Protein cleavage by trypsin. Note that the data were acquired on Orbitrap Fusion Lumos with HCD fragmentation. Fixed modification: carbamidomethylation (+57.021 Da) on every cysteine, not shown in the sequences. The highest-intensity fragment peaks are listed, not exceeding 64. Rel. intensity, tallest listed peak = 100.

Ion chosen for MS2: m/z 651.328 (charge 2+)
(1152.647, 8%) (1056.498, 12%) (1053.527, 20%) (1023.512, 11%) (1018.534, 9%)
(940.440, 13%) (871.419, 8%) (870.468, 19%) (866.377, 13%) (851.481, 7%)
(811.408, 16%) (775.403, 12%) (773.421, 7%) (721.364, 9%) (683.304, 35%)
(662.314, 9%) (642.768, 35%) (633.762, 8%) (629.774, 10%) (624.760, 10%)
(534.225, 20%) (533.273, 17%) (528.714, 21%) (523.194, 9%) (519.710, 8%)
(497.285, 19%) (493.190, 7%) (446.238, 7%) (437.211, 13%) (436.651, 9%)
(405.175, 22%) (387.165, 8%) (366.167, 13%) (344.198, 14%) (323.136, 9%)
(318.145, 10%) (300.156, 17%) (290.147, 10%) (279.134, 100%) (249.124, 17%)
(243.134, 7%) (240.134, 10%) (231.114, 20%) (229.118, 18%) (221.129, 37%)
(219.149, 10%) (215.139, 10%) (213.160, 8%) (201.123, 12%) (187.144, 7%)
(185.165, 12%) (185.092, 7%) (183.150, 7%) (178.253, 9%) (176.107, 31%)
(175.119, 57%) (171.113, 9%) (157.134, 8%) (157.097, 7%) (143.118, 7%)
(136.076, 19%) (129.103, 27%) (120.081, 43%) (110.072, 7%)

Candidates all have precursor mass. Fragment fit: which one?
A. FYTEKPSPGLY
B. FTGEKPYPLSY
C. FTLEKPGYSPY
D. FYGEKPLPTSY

The answer is C, FTLEKPGYSPY.

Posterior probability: 99%
Matched peaks: F immonium = 120.081 | Y immonium = 136.076 | a2 = 221.129 | b2-H2O = 231.114 | b2 = 249.124 | y2 = 279.134 | int PGY = 318.145 | b3-H2O = 344.198 | y3 = 366.167 | int PGYS = 405.175 | int KPGY = 446.238 | y6 = 683.304 | b7 = 773.421 | y8 = 940.440 | b9 = 1023.512 | y9 = 1053.527